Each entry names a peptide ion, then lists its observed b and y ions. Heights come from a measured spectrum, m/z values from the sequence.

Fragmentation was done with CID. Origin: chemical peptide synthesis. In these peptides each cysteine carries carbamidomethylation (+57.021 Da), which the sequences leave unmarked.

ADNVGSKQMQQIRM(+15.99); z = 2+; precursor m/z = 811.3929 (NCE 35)
301.114/0.039 b3
322.154/0.069 y2
400.183/0.045 b4
435.238/0.045 y3
457.204/0.035 b5
466.219/0.004 b9++
530.248/0.025 b10++
539.778/0.022 y8++
544.236/0.025 b6
563.297/0.105 y4
583.294/0.033 y9++
594.277/0.027 b11++
611.805/0.124 y10++
661.339/0.235 y11++
672.331/0.039 b7
691.356/0.120 y5
718.361/1.000 y12++
728.870/0.492 b13++
800.390/0.055 b8
822.396/0.139 y6
931.430/0.070 b9
950.455/0.252 y7
1059.489/0.062 b10
1078.550/0.104 y8
1165.582/0.059 y9
1187.547/0.033 b11
1222.603/0.176 y10
1300.631/0.098 b12
1321.672/0.005 y11
1456.733/0.006 b13

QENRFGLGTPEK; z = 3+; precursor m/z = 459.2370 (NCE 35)
147.113/0.046 y1
187.108/0.012 y3++
237.632/0.008 y4++
258.108/0.043 b2
264.630/0.009 b4++
266.142/0.038 y5++
276.155/0.016 y2
322.684/0.146 y6++
338.164/0.031 b5++
351.195/0.013 y7++
366.675/0.030 b6++
372.151/0.006 b3
373.208/0.233 y3
423.217/0.056 b7++
424.729/0.047 y8++
474.256/0.124 y4
502.251/0.033 b9++
528.253/0.008 b4
531.277/1.000 y5
550.778/0.600 b10++
559.801/0.209 y10++
615.299/0.098 b11++
624.323/0.048 y11++
644.361/0.233 y6
675.321/0.022 b5
701.383/0.144 y7
732.342/0.019 b6
845.426/0.005 b7
848.451/0.024 y8
902.448/0.002 b8
1003.496/0.004 b9
1004.552/0.006 y9

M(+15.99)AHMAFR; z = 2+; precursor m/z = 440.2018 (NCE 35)
175.119/0.149 y1
219.080/0.073 b2
244.093/0.013 b4++
322.187/0.065 y2
331.166/1.000 y5++
353.146/0.022 b6++
356.139/0.093 b3
366.684/0.034 y6++
393.224/0.164 y3
487.179/0.047 b4
524.265/0.297 y4
558.216/0.043 b5
661.324/0.228 y5
705.285/0.064 b6
732.361/0.058 y6